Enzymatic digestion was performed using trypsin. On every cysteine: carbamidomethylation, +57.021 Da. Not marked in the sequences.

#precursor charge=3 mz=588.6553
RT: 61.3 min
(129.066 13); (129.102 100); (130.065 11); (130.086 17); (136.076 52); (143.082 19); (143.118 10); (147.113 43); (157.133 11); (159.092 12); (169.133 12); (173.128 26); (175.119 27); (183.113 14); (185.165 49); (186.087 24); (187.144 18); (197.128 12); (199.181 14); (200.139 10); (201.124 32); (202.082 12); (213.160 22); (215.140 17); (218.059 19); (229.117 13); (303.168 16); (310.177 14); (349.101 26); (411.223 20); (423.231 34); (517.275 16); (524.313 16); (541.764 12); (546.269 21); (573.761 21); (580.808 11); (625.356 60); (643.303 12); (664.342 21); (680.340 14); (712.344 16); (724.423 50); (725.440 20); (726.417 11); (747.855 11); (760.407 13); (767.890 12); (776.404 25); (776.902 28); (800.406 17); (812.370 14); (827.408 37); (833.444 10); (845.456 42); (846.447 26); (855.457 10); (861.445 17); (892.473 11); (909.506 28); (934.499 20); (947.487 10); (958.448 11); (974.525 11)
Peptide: VLKVNDGEGQVTLTYK
Confidence in the match: 0.99
Could also be: none in contention
Calculated mass: 1762.9465 Da | Error: -1.4 ppm | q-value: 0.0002
Assigned peaks:
ion	m/z
y1-H2O	129.102
y5	625.356
immonium Y	136.076
y6	724.423
a2	185.165
y1	147.113
y8	909.506
y14++ iso1	776.902
y14++	776.404
b2	213.160
y3	411.223
y1-NH3	130.086
y4	524.313
y2	310.177
y14-NH3++	767.890
b7	726.417
y8-NH3	892.473
b8	855.457
Probably co-isolated: CGMYFVNER/2 at m/z 588.25, with y1 175.119, b2 218.059, b3 349.101, y4 517.275, y5 664.342, y6 827.408, y7 958.448